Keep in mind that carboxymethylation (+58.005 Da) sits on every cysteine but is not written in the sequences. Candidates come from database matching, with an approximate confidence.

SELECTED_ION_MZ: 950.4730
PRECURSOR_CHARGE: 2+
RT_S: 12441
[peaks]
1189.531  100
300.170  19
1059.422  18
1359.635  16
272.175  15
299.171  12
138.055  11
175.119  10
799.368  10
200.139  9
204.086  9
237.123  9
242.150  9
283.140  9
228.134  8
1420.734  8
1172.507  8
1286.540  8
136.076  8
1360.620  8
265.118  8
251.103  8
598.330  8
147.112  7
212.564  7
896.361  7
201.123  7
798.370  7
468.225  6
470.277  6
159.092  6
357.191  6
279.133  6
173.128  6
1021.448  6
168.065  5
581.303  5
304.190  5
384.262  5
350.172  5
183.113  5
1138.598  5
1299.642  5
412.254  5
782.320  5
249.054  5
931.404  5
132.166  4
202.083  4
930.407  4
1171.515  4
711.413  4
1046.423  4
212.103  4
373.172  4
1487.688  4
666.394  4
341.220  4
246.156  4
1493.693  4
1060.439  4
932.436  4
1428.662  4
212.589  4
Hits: {"WLLQGIPAGTTEEEEAR": "confident, 99%"}
Modifications: none
Monoisotopic mass: 1898.9374 Da
Precursor error: -3.1 ppm
Share of listed intensity explained: 45%
Cleavages seen: 8 of 16
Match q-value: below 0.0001
Precursor neutral mass: 1898.931 Da
Peaks accounted for:
m/z 1189.531: y11
m/z 300.170: b2
m/z 1359.635: y13
m/z 272.175: a2
m/z 299.171: int. LQG
m/z 175.119: y1
m/z 242.150: int. LQ
m/z 1172.507: y11-NH3
m/z 598.330: b5
m/z 159.092: immonium W
m/z 357.191: y3-H2O
m/z 1021.448: y9
m/z 581.303: b5-NH3
m/z 412.254: int. LLQG
m/z 1171.515: y11-H2O
m/z 711.413: b6
m/z 1487.688: y14
m/z 246.156: y2

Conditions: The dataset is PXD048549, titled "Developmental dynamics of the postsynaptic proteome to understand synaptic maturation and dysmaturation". Organisms in this study: Callithrix jacchus and Mus musculus. Protease for the digest: trypsin. The instrument was Q Exactive HF-X, and the fragmentation method was HCD.